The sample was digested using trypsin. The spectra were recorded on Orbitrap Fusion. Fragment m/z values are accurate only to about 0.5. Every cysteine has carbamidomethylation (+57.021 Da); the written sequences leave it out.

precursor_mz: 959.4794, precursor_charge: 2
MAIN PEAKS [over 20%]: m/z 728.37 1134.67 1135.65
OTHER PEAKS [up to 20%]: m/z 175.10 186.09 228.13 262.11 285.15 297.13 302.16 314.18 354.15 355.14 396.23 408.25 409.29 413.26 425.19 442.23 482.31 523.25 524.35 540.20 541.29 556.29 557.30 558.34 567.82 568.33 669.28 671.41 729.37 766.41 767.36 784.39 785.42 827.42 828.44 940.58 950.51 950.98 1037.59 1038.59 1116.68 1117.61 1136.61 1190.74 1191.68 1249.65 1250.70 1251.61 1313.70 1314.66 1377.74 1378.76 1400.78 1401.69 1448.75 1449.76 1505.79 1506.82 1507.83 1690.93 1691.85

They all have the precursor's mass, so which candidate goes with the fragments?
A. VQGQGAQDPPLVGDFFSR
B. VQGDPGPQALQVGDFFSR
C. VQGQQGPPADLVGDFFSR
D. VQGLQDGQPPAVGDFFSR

It is A, VQGQGAQDPPLVGDFFSR.

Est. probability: 99%
Ion assignments: 175.10 [y1]; 262.11 [y2]; 409.29 [y3]; 556.29 [y4]; 671.41 [y5]; 728.37 [y6]; 827.42 [y7]; 940.58 [y8]; 1037.59 [y9]; 1134.67 [y10]; 567.82 [y10++]; 1249.65 [y11]; 1377.74 [y12]; 1448.75 [y13]; 1505.79 [y14]; 1690.93 [y16]; 228.13 [b2]; 285.15 [b3]; 413.26 [b4]; 541.29 [b6]; 669.28 [b7]; 784.39 [b8]; 1190.74 [b12]; 1116.68 [y10-H2O]; 1117.61 [y10-NH3]; 396.23 [b4-NH3]; 523.25 [b6-H2O]; 766.41 [b8-H2O]; 767.36 [b8-NH3]; 442.23 [a5]; 729.37 [y6 13C]; 785.42 [b8 13C]; 828.44 [y7 13C]; 1038.59 [y9 13C]; 1135.65 [y10 13C]; 1378.76 [y12 13C]; 1449.76 [y13 13C]; 1691.85 [y16 13C]